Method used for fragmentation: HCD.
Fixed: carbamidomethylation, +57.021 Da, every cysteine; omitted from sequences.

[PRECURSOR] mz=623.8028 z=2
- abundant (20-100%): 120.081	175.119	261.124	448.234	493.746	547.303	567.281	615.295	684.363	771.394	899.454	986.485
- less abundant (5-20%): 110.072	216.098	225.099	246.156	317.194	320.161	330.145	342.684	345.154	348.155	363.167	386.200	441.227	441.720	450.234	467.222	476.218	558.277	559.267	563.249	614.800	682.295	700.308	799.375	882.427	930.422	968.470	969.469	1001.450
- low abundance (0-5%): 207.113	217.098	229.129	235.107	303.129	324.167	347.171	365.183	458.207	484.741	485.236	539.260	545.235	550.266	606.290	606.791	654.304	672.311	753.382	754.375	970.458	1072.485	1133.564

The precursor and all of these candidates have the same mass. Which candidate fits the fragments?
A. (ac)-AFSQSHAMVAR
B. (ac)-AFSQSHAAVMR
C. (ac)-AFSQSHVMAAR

(ac)-AFSQSHVMAAR, listed as C.

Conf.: 0.99
Marked peaks: y7 = 771.39, immonium F = 120.08, y9 = 986.49, y10++ = 567.28, y4 = 448.23, y6 = 684.36, y5 = 547.30, b2 = 261.12, y9++ = 493.75, y8 = 899.45, parent-NH3++ = 615.30, y1 = 175.12, y3 = 317.19, parent-H2O++ = 614.80, b3-H2O = 330.15, b6 = 700.31, b3 = 348.16, b7 = 799.38, y6++ = 342.68, y7++ = 386.20, y8-NH3 = 882.43, y8-NH3++ = 441.72, y2 = 246.16, b6-H2O = 682.30, y10-H2O++ = 558.28, b5 = 563.25, y8++ = 450.23, immonium H = 110.07, internal SQ = 216.10, b4 = 476.22, b8 = 930.42, internal FSQ = 363.17, y8-H2O++ = 441.23, a3 = 320.16, b9 = 1001.45, internal FSQ-H2O = 345.15, internal SH = 225.10, y9-H2O = 968.47, internal FS = 235.11, internal FS-CO = 207.11, b4-H2O = 458.21, y9-NH3++ = 485.24, b5-H2O = 545.24, internal SHV = 324.17, y7-NH3 = 754.38, y9-H2O++ = 484.74, a6 = 672.31, internal FS-H2O = 217.10, b10 = 1072.49, y7-H2O = 753.38, internal SQS = 303.13, y10 = 1133.56, y2-NH3 = 229.13